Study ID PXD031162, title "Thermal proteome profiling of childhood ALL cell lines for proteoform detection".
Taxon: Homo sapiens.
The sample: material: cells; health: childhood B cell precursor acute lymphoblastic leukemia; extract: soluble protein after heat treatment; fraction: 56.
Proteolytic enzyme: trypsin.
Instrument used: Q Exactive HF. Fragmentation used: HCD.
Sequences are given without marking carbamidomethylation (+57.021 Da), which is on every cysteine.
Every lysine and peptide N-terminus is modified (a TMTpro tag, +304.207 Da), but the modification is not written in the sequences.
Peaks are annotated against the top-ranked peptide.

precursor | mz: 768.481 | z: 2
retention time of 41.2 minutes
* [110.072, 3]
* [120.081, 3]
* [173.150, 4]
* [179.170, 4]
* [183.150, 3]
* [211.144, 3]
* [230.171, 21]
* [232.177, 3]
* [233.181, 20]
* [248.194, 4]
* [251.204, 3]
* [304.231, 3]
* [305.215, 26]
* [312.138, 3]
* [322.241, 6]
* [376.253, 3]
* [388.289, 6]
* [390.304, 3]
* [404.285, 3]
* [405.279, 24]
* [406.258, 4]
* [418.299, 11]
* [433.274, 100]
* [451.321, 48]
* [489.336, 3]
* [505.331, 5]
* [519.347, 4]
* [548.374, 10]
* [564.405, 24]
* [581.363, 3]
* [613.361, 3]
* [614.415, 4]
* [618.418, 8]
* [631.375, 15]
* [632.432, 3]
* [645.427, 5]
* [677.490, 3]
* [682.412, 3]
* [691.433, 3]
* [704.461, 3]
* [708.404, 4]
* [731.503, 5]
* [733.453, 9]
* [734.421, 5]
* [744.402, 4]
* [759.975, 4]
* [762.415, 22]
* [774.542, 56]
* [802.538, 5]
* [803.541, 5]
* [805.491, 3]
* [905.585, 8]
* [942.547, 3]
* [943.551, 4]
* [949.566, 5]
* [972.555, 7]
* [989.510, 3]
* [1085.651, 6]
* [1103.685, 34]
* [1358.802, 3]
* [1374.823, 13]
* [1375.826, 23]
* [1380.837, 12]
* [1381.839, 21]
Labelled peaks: 451.321 is y1 | 564.405 is y2 | 677.490 is y3 | 774.542 is y4 | 905.585 is y5 | 1103.685 is y7 | 433.274 is b1 | 631.375 is b3 | 762.415 is b4 | 972.555 is b6 | 613.361 is b3-H2O | 744.402 is b4-H2O | 405.279 is a1 | 734.421 is a4 | 183.150 is internal PI-CO | 211.144 is internal PI | 305.215 is whole tag
Best match: QPTMPILK [near certain]
PTMs: only the fixed ones; Chemical formula: C58[13C]14H124N12[15N]4O17S; Monoisotopic mass: 1534.9402 Da; Cleavages seen: 6 of 7; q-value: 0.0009; Source protein: Lysine-specific demethylase 3A (KDM3A, Q9Y4C1); Residues: 840-847; Measured neutral mass: 1534.947 Da